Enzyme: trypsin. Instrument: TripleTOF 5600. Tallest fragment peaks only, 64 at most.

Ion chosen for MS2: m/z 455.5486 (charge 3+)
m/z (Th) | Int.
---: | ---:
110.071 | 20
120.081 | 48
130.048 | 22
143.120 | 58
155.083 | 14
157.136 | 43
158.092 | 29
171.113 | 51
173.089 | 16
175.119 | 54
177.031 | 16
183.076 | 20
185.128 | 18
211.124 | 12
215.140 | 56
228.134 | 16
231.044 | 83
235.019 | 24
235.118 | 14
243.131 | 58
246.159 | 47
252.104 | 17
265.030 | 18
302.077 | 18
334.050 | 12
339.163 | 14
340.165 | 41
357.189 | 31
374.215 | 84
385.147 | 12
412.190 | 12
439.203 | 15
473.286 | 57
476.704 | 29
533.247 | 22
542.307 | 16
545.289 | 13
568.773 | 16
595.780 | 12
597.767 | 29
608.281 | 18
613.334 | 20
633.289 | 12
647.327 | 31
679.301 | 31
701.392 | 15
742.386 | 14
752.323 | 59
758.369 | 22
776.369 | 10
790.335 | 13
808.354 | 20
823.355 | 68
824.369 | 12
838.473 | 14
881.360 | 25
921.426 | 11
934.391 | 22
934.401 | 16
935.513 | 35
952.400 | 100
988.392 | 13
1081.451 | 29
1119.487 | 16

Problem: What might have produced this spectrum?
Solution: VALEAC[+305.0682]VQAR
Estimated confidence: 90%

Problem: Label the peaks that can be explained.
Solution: a2+ 143.120 | y1-NH3+ 158.092 | b2+ 171.113 | y1+ 175.119 | y2+ 246.159 | y3-NH3+ 357.189 | y3+ 374.215 | y4+ 473.286 | y6++ 476.704 | y8++ 597.767 | y9++ 633.289 | y5+ 881.360 | y6+ 952.400 | y7+ 1081.451 | b8+ 1119.487

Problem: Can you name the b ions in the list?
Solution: b2 and b8.

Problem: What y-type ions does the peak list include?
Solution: y1, y2, y3, y4, y5, y6, y7, y8 and y9.

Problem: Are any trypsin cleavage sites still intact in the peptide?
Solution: Missed cleavages: none.

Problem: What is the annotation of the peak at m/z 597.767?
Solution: The peak at m/z 597.767 is assigned to y8++, which represents the last 8 residues (LEACVQAR), charge 2+.